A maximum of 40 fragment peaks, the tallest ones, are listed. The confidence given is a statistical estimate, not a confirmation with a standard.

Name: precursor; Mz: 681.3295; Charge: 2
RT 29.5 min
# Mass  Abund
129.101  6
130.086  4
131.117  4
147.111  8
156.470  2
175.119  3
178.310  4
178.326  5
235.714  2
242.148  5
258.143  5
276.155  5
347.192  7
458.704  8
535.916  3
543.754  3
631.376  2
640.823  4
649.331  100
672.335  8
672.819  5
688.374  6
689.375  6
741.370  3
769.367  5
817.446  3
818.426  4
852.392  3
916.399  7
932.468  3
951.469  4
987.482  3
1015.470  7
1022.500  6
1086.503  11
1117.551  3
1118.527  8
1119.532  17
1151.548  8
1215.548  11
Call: RPTSC(+125.05)VM(+15.99)VAEK
ID confidence: near certain
Monoisotopic mass: 1360.6479 Da
Precursor mass error: -2.5 ppm
Explained intensity: 69%
Assignments: y1 = 147.111; y2 = 276.155; y3 = 347.192; b6 = 769.367; b7 = 916.399; b7++ = 458.704; b8 = 1015.470; b9 = 1086.503; b9++ = 543.754; b10 = 1215.548; y1-H2O = 129.101; y1-NH3 = 130.086; y2-H2O = 258.143; b8-CH4SO = 951.469; b9-CH4SO = 1022.500; b10-CH4SO = 1151.548; a6 = 741.370; precursor-CH4SO++ = 649.331; precursor-NH3++ = 672.819

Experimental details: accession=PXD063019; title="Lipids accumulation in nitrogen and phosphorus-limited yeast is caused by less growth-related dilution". The study's record names Yarrowia lipolytica and Rhodotorula toruloides. The study tests whether lipid accumulation in nitrogen- or phosphorus-limited oleaginous yeasts comes from higher lipid biosynthetic flux or from less dilution by growth, using 13C-glucose tracing and quantitative proteomics in Rhodotorula toruloides and Yarrowia lipolytica. These runs are label-free, absolute-quantification proteomics of R. toruloides lysate spiked with the UPS2 standard and fractionated by reverse-phase HPLC. Sample details: strain: IFO0880; material: cells; method: label-free data-dependent acquisition, Orbitrap Fusion Lumos. The protease used was trypsin. Precursors were fragmented using HCD.